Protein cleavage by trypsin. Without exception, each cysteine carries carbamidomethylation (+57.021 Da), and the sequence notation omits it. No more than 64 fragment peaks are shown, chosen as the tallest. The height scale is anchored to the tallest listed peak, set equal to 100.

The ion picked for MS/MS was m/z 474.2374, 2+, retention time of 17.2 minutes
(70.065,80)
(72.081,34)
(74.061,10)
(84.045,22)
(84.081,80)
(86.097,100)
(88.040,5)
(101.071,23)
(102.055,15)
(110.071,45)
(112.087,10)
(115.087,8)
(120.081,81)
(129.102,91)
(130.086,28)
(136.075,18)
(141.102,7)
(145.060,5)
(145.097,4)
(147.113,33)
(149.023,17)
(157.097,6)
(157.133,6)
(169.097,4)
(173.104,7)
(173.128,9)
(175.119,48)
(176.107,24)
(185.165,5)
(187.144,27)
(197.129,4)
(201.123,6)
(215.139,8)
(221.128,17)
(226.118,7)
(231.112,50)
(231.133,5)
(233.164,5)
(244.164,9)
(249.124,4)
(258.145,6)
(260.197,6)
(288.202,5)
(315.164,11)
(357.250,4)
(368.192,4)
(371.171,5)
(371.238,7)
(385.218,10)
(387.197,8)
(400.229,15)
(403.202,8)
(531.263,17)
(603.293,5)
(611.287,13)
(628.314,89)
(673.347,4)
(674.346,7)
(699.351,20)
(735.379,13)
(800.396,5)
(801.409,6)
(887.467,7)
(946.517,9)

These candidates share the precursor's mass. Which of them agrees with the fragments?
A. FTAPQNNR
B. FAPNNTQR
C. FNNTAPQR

(A)

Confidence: 0.99
Annotation: 175.119 -> y1, 403.202 -> y3, 531.263 -> y4, 628.314 -> y5, 699.351 -> y6, 800.396 -> y7, 249.124 -> b2, 611.287 -> y5-NH3, 231.112 -> b2-H2O, 221.128 -> a2, 70.065 -> P immonium, 74.061 -> T immonium, 84.045 -> Q-NH3 immonium, 101.071 -> Q immonium, 112.087 -> R-NH3 immonium, 120.081 -> F immonium